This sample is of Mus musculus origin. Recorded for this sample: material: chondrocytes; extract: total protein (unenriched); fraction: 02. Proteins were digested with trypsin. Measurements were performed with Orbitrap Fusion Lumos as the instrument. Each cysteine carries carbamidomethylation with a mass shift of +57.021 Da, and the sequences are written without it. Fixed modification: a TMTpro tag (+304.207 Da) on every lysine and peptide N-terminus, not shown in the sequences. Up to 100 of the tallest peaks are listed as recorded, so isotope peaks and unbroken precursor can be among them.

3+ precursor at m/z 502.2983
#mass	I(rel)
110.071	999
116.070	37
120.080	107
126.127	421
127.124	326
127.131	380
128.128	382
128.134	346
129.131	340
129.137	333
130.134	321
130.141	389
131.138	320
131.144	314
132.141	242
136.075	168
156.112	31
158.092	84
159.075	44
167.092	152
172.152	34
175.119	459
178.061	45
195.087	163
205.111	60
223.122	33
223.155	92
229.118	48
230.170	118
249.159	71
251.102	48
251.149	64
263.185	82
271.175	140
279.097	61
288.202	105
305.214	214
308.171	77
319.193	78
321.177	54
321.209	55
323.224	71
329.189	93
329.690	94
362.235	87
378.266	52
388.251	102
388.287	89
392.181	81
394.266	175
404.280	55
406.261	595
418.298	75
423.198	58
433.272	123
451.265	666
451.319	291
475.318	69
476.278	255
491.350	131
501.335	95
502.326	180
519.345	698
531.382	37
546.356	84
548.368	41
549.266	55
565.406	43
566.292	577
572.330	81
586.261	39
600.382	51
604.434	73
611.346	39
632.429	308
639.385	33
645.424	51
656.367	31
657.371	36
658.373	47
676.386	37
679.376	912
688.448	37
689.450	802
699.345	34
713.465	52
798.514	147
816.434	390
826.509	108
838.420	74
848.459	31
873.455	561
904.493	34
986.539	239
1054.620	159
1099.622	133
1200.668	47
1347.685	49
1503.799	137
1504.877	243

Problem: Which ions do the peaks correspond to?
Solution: 175.12 y1 +R, 288.20 y2 +I, 451.27 y3 +Y, 566.29 y4 +D, 679.38 y5 +L, 816.43 y6 +H, 873.46 y7 +G, 986.54 y8 +L, 1099.62 y9 +L, 406.26 b1 +T, 519.35 b2 +L, 632.43 b3 +L, 689.45 b4 +G, 826.51 b5 +H, 1054.62 b7 +LD, 158.09 y1-NH3, 271.18 y2-NH3, 549.27 y4-NH3, 378.27 a1, 491.35 a2, 604.43 a3, 798.51 a5, 1504.88 parent, 167.09 internal-GH-CO, 195.09 internal-GH, 223.16 internal-HL-CO, 229.12 internal-LD, 251.10 internal-DY-CO, 251.15 internal-HL, 279.10 internal-DY, 308.17 internal-LGH, 392.18 internal-LDY, 423.20 internal-GHLD, 110.07 imm H, 136.08 imm Y, 305.21 intact tag, 126.13 reporter, 127.12 reporter, 127.13 reporter, 128.13 reporter, 128.13 reporter, 129.13 reporter, 129.14 reporter, 130.13 reporter, 130.14 reporter, 131.14 reporter, 131.14 reporter, 132.14 reporter

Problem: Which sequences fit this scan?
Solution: TLLGHLDYIR, near certain, 99%

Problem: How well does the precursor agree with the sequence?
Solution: We calculate m/z 502.2984, so the error is -0.2 ppm.

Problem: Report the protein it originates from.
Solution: Coatomer subunit alpha (Copa, Q8CIE6), residues 88 to 97.